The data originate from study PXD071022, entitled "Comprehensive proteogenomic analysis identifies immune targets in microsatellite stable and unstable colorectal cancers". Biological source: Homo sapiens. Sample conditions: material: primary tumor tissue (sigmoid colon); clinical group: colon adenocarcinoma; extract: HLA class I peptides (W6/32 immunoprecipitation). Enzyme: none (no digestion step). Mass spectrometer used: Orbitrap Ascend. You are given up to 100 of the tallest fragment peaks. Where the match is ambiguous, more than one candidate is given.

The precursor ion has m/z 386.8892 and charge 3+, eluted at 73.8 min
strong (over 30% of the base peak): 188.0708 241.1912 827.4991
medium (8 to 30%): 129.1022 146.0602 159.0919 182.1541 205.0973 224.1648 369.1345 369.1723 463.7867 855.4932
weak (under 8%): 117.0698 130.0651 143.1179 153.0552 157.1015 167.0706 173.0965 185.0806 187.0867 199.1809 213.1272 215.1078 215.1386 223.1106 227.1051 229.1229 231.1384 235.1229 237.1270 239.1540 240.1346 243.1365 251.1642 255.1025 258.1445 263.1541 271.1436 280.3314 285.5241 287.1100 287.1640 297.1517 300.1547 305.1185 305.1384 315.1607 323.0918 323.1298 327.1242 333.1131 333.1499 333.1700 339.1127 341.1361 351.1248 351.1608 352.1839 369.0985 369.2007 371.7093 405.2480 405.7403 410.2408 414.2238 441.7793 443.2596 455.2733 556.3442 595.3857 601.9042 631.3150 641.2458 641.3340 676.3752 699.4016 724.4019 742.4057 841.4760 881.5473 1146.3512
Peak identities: y1 = 205.0973 | b2 = 258.1445 | b3 = 315.1607 | b4 = 443.2596 | b5 = 556.3442 | b7 = 742.4057 | b7++ = 371.7093 | b8 = 855.4932 | y1-H2O = 187.0867 | b2-H2O = 240.1346 | b3-H2O = 297.1517 | b4-H2O++ = 213.1272 | b7-H2O = 724.4019 | a8 = 827.4991 | immonium W = 159.0919
Likeliest peptide: KEGKIEGIVW, confident
PTMs: none; Theoretical neutral mass: 1157.6445 Da; Mass error: +1.1 ppm; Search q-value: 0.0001; Protein's organism: Homo sapiens